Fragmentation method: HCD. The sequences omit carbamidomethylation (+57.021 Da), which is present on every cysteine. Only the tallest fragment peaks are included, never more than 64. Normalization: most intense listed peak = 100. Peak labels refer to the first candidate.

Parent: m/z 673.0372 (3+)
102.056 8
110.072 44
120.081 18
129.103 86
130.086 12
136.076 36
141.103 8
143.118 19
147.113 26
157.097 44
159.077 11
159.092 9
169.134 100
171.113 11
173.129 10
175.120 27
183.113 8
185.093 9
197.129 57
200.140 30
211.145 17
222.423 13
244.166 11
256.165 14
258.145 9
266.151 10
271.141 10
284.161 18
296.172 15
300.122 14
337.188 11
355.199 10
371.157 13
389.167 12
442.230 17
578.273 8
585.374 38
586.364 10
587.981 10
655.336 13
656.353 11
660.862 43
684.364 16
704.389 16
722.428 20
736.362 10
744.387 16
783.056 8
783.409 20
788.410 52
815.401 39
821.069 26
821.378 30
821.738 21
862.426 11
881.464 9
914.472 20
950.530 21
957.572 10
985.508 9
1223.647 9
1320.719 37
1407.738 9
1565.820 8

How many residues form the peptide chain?
It contains 20 residues.

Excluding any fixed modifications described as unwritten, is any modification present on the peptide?
Negative.

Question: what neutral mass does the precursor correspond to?
With 1.00728 as the proton mass, (m/z − 1.00728) × 3 = 2016.090 Da.

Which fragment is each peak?
102.056 -> E immonium; 110.072 -> H immonium; 129.103 -> a2; 130.086 -> y1-NH3; 147.113 -> y1; 157.097 -> b2; 256.165 -> b3; 258.145 -> y2-H2O; 266.151 -> internal PVS-H2O; 284.161 -> internal PVS; 355.199 -> internal PVSA; 442.230 -> internal PVSAS; 587.981 -> y17+++; 660.862 -> y12++; 722.428 -> y6; 783.409 -> y15++; 881.464 -> b10; 950.530 -> y8; 1223.647 -> y11; 1320.719 -> y12; 1407.738 -> y13; 1565.820 -> y15

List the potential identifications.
{"GVVPVSASPSSVEVHPVLEK": "almost certain, 99%"}